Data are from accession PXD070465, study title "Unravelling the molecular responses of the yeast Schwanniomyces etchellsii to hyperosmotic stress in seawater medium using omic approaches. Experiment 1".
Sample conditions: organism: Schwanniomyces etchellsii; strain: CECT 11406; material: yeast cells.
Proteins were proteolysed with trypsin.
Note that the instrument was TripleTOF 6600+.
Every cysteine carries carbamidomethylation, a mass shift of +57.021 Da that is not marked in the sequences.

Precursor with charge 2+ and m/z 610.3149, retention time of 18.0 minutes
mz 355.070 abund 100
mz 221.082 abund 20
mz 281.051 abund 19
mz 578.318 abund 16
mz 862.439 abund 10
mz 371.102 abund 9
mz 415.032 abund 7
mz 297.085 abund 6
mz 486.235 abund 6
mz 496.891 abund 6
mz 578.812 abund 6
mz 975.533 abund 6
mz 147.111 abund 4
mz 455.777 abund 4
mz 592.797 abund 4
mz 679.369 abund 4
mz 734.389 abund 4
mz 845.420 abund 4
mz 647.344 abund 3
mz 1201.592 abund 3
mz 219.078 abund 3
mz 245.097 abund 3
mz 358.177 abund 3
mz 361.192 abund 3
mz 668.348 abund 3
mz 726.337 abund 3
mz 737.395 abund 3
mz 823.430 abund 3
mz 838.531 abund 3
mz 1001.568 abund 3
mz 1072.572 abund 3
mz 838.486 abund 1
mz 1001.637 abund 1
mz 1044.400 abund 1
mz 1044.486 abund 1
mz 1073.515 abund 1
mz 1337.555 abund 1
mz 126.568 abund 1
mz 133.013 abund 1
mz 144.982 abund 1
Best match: M(+15.99)PIQSLSGGWK (good, 90%)
Molecular formula: C54H86N14O16S
Calculated mass: 1218.6067 Da
Mass error: +7.0 ppm
Bond coverage: 6 of 10
Order not shown by the fragments: L6-W10
Peak identities:
862.44: y8
486.24: b4
975.53: y9
147.11: y1
734.39: y7
845.42: y8-NH3
647.34: y6
245.10: b2
358.18: b3
668.35: b6-H2O
823.43: b9-CH4SO
1072.57: y10
1073.52: b10